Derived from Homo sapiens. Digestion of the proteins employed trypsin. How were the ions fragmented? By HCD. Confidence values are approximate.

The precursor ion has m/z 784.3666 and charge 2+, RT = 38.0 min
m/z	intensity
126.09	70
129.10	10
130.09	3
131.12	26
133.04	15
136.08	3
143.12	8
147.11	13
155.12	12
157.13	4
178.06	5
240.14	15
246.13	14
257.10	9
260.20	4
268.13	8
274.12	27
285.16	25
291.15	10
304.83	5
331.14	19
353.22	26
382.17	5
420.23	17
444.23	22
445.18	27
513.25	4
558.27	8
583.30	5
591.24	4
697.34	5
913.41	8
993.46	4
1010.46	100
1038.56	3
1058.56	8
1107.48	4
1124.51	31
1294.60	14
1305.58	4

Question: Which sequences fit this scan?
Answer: IC[+57.0215]K[+42.0106]NPESNYC[+57.0215]LK (0.90) / [+42.0106]-IC[+57.0215]KNPESNYC[+57.0215]LK (0.05)
Positional isomers that this scan does not fully resolve.

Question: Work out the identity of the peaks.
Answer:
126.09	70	immonium K(ac)-NH3
129.10	10	y1-H2O
130.09	3	y1-NH3
131.12	26	?
133.04	15	immonium C(cam)
136.08	3	immonium Y
143.12	8	immonium K(ac)
147.11	13	y1
155.12	12	?
157.13	4	?
178.06	5	?
240.14	15	?
246.13	14	a2
257.10	9	?
260.20	4	y2
268.13	8	?
274.12	27	b2
285.16	25	K[+42.0106]N internal
291.15	10	?
304.83	5	?
331.14	19	C[+57.0215]K[+42.0106] internal
353.22	26	?
382.17	5	?
420.23	17	y3
444.23	22	b3
445.18	27	C[+57.0215]K[+42.0106]N internal
513.25	4	?
558.27	8	b4
583.30	5	y4
591.24	4	PESNY internal
697.34	5	y5
913.41	8	y7
993.46	4	?
1010.46	100	y8
1038.56	3	?
1058.56	8	?
1107.48	4	y9-NH3
1124.51	31	y9
1294.60	14	y10
1305.58	4	?

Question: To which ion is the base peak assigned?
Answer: You are looking at y8 at m/z 1010.46, which corresponds to the last 8 residues (PESNYCLK), charge 1+.

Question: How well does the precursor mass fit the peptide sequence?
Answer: A theoretical m/z of 784.3658 puts the error at +1.0 ppm.

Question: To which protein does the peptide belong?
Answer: Alcohol dehydrogenase 1A (ADH1A, P07327), residues 103 to 114 (shared; other genes: 1).